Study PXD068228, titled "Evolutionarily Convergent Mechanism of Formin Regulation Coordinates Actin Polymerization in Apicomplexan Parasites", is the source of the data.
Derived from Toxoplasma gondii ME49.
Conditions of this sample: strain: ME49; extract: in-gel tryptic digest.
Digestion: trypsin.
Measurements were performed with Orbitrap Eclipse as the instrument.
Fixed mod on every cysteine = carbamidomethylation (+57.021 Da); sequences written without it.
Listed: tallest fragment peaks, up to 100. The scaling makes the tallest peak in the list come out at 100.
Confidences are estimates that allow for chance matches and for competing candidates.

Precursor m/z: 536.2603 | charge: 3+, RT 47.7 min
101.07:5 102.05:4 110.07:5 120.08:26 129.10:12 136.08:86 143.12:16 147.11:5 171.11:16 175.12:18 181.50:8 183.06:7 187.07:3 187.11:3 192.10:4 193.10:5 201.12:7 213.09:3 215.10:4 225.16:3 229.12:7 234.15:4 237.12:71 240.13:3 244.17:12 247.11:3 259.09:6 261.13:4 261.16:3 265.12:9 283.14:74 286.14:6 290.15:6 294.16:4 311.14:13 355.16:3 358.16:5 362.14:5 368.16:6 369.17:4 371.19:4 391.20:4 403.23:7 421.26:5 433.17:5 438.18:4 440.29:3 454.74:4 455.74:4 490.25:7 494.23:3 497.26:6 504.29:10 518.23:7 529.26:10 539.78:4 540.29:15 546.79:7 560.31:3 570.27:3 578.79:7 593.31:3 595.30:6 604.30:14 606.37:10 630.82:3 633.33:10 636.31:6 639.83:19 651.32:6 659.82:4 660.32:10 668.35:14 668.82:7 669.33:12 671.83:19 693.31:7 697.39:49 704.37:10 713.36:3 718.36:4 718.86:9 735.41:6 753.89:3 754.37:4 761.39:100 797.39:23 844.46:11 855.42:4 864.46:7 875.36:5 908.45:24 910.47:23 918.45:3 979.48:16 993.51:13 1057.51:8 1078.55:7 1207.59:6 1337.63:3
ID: TYADVM[Oxidation]LEQHLDR - fairly high
Modifications: oxidation on M6
Formula: C68H107N19O24S
Calculated mass: 1605.7457 Da
Precursor error: +8.3 ppm
Share of listed intensity explained: 38%
Source protein: U2 small nuclear ribonucleoprotein family protein, putative (TGME49_205010, S8F8W2)
Residues: 141-153
Species: Toxoplasma gondii
Observed mass: 1605.759 Da
Residues whose order the peaks leave open: T1-Y2
Ions assigned: immonium Q = 101.07, immonium E = 102.05, immonium H = 110.07, immonium Y = 136.08, y1 = 175.12, a2 = 237.12, b2-H2O = 247.11, b2 = 265.12, internal-ADV = 286.14, y2 = 290.15, internal-DVM[Oxidation] = 362.14, internal-LEQ = 371.19, y3 = 403.23, b4-H2O = 433.17, y7++ = 455.74, y8++ = 529.26, y4 = 540.29, y9-CH4SO++ = 546.79, y9++ = 578.79, y10-CH4SO++ = 604.30, y10++ = 636.31, y11-CH4SO++ = 639.83, y5-NH3 = 651.32, y5 = 668.35, y11++ = 671.83, y6 = 797.39, y7 = 910.47, y8-CH4SO = 993.51, y8 = 1057.51